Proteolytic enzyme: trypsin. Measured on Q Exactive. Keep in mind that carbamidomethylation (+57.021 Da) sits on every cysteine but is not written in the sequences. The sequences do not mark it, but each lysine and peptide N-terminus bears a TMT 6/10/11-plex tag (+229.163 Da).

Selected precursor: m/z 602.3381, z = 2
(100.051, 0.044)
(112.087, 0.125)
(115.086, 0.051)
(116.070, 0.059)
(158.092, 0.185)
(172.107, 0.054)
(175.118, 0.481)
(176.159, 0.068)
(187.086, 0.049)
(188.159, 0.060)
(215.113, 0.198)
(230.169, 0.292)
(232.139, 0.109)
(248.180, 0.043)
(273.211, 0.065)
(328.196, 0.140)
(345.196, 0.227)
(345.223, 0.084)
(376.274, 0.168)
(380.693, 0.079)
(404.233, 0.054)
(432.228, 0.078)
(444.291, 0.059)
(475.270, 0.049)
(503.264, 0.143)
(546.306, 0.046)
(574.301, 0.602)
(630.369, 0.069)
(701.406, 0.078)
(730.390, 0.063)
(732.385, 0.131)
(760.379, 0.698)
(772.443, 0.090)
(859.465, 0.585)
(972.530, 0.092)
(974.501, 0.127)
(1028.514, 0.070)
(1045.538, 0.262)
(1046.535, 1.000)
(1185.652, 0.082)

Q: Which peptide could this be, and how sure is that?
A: DSAAWVLGR
Estimated probability: 0.99
Other contenders: none in contention

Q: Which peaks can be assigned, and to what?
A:
* 760.38 = b5
* 574.30 = b4
* 175.12 = y1
* 230.17 = cleaved tag
* 345.20 = b1
* 215.11 = y2-NH3
* 158.09 = y1-NH3
* 503.26 = b3
* 328.20 = y3-NH3
* 732.39 = a5
* 112.09 = immonium R-NH3
* 232.14 = y2
* 972.53 = b7
* 772.44 = y7
* 345.22 = y3
* 432.23 = b2
* 701.41 = y6
* 630.37 = y5
* 444.29 = y4
* 404.23 = a2
* 475.27 = a3
* 546.31 = a4

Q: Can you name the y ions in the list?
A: y1, y2, y3, y4, y5, y6 and y7.

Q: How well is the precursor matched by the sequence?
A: Referenced to the computed m/z of 602.3378, the error is +0.5 ppm.